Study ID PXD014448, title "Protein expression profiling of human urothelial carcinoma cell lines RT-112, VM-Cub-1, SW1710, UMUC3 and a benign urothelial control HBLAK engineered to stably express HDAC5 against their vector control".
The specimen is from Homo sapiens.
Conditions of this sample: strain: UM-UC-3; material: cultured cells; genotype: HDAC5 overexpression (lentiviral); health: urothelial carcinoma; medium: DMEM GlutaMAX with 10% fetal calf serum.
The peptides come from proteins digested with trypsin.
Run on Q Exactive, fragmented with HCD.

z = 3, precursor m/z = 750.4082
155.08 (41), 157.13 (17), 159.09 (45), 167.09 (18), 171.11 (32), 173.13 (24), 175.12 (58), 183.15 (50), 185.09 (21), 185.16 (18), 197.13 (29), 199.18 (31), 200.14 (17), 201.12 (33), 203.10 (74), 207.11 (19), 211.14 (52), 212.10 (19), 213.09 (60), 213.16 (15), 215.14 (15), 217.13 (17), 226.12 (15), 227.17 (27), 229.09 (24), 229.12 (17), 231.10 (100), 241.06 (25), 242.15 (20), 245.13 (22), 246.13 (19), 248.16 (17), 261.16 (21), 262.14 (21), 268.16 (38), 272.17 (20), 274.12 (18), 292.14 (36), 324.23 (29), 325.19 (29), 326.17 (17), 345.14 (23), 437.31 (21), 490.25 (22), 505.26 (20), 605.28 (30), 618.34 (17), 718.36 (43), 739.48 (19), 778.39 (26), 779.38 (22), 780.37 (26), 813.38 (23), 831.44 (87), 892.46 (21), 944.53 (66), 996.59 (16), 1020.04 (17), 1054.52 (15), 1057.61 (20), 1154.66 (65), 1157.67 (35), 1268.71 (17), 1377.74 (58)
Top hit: (+57.02)-IPGLLSPHPLLQLSYTATDR
ID confidence: long shot, 20%
Runners-up: IPGLLSPH(+57.02)PLLQLSYTATDR [long shot, 15%]; something else [likely, 65%]
Too few site-determining ions to place the modification firmly.
Measured neutral mass: 2248.203 Da
Fragment matches (top candidate): 1377.74 y12 | 175.12 y1 | 268.16 b2 | 171.11 b1 | 325.19 b3 | 813.38 y7 | 1054.52 y9